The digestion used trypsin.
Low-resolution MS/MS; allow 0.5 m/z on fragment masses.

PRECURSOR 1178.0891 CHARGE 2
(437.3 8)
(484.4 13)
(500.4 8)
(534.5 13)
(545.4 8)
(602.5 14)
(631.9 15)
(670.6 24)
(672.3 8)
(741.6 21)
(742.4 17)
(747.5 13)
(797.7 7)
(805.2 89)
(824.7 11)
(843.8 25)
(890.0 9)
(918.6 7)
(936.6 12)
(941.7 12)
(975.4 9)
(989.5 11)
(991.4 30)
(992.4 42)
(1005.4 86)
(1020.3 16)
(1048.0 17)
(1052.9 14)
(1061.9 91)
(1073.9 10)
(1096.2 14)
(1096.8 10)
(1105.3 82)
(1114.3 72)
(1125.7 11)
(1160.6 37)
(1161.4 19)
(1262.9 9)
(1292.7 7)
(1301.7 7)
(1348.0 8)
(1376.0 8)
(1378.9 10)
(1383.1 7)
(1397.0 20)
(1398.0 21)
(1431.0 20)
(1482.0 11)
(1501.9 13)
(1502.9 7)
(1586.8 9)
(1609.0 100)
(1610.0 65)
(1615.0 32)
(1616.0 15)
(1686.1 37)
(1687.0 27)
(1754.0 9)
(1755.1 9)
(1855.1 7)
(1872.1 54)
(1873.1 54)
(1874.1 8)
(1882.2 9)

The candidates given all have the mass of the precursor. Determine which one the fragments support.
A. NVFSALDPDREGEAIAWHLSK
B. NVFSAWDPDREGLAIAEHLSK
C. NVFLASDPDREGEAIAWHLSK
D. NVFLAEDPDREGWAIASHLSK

Final answer: C, NVFLASDPDREGEAIAWHLSK. Matched b and y fragment ions: 20 for A, 8 for B, 22 for C and 10 for D.

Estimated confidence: confident, 99%
Ion assignments: {"y4": 484.4, "y5": 670.6, "y6": 741.6, "y12": 1397.0, "y14": 1609.0, "y14++": 805.2, "y17": 1882.2, "b5": 545.4, "b7": 747.5, "b12": 1301.7, "b13": 1431.0, "b14": 1501.9, "b15": 1615.0, "b16": 1686.1, "b16++": 843.8, "b17": 1872.1, "b17++": 936.6, "b18++": 1005.4, "b19++": 1061.9, "b20++": 1105.3, "y12-H2O": 1378.9, "b17-NH3": 1855.1, "b9-H2O or y17++": 941.7, "y12 isotope": 1398.0, "b14 isotope": 1502.9, "y14 isotope": 1610.0, "b15 isotope": 1616.0, "b16 isotope": 1687.0, "b17 isotope": 1873.1}